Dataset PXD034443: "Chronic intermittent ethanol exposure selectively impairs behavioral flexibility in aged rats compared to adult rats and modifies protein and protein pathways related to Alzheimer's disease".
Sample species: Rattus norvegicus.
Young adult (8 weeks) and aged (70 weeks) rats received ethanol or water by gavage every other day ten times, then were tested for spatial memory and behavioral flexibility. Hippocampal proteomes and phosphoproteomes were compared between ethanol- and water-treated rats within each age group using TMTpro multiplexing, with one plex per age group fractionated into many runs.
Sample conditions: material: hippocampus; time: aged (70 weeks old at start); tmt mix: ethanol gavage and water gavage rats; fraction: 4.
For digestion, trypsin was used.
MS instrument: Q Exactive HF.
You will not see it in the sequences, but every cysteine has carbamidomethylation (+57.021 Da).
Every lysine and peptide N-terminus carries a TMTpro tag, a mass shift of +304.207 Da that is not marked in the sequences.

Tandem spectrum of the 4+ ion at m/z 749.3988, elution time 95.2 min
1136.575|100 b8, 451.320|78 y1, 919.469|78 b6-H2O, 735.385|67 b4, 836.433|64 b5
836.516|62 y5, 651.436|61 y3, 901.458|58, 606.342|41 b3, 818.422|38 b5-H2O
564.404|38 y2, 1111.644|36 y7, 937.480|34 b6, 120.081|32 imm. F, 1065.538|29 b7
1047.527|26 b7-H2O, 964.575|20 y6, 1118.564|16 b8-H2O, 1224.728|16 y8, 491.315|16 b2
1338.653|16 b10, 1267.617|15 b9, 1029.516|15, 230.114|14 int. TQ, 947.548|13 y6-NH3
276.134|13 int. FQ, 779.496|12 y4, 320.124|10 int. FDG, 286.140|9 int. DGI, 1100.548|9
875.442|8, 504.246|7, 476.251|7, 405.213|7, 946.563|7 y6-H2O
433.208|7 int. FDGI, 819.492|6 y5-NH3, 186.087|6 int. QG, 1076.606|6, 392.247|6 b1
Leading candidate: SVDETTQAMAFDGIIFQGQSLK
Match probability: 99%
Not ruled out: nothing close
PTMs: only the fixed ones | Formula: C120[13C]14H214N28[15N]4O42S | Intensity explained: 89% | Backbone bonds with an ion: 18 of 21 | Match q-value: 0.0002 | Protein's organism: Rattus norvegicus | Residues whose order the peaks leave open: F11-I14